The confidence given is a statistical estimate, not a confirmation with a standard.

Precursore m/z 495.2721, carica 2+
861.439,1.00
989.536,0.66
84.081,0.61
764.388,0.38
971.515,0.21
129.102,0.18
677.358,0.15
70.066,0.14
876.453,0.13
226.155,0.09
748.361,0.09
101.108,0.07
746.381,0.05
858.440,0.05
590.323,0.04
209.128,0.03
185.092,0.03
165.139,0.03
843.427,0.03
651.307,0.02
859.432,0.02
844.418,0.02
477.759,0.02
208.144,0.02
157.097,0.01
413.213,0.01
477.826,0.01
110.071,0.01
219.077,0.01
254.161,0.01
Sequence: KPSSSTNRL
Match confidence: strong
Other contenders: KPSSSSRQL (very weak)
Different peptides fit this precursor.
Elemental formula: C40H72N14O15
Calculated monoisotopic mass: 988.5302 Da
Error: -0.5 ppm
Backbone bonds with an ion: 5 of 8
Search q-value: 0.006
Order taken from the database: S5-R8
Peak labels for the leading candidate:
  70.066 imm(P)
  84.081 imm(K-NH3)
  101.108 a1
  157.097 int(PS-CO)
  185.092 int(PS)
  208.144 b2-H2O
  209.128 b2-NH3
  226.155 b2
  590.323 y5
  677.358 y6
  746.381 y7-H2O
  764.388 y7
  843.427 y8-H2O
  844.418 y8-NH3
  858.440 b8
  861.439 y8
  989.536 precursor

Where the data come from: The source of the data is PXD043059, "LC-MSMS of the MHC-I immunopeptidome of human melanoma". Source organism: Homo sapiens. Experimental condition: extract: MHC class I immunoprecipitated peptides. Digestion: none; peptides measured without protease treatment. Instrument | orbitrap.